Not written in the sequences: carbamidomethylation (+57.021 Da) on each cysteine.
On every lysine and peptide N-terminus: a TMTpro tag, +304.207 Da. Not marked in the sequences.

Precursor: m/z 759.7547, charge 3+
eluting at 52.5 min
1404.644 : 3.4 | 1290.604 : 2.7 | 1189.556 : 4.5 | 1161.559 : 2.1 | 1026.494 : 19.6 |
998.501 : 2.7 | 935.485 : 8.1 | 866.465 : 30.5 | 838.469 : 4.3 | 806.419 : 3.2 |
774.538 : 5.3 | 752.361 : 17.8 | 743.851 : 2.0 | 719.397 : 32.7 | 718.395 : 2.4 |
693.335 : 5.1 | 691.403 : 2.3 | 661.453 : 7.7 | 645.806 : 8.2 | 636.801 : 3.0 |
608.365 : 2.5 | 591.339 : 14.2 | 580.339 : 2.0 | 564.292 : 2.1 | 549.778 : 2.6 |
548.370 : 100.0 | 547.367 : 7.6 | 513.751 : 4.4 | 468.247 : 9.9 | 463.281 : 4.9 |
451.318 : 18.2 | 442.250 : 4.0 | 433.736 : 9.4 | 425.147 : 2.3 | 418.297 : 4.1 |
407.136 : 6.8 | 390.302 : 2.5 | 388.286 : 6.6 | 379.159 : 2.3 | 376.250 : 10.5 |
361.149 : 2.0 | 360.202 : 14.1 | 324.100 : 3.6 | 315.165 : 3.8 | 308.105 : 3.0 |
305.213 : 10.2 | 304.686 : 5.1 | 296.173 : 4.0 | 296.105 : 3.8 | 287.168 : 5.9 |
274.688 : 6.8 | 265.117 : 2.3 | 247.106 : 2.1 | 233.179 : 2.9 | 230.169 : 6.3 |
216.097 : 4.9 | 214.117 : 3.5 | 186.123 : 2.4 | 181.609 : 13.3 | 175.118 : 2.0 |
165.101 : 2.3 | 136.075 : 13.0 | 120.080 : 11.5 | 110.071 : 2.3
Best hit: ASQQFCYTNVLIPK
Assignment confidence: 0.99
Modifications: only the fixed ones | Molecular formula: C91[13C]14H167N21[15N]4O28S | From protein: Nuclear envelope integral membrane protein 1 (NEMP1, O14524) | Protein's organism: Homo sapiens | Neutral mass: 2276.242 Da | Stretches of unproven order: none
Fragment annotation:
immonium F 120.08
immonium Y 136.08
int NV-28 186.12
int NV 214.12
int SQ 216.10
int YT-18 247.11
int YT 265.12
y2^2 274.69
int CY-28 296.11
whole tag 305.21
int FC 308.11
int TNV 315.17
int CY 324.10
int YTN-18 361.15
b1 376.25
int YTN 379.16
int CYT-18 407.14
int CYT 425.15
y1 451.32
b2 463.28
y2 548.37
b3 591.34
y3 661.45
a4 691.40
b4 719.40
y4 774.54
a5 838.47
b5 866.47
a6 998.50
b6 1026.49
a7 1161.56
b7 1189.56
b8 1290.60
b9 1404.64

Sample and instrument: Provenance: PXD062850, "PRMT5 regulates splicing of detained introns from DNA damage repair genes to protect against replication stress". The sample originates from Homo sapiens. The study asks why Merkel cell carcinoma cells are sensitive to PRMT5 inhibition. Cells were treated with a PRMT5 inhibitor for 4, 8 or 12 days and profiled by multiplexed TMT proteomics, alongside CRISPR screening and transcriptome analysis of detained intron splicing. Digestion was done with trypsin. Acquired on Orbitrap Eclipse with HCD.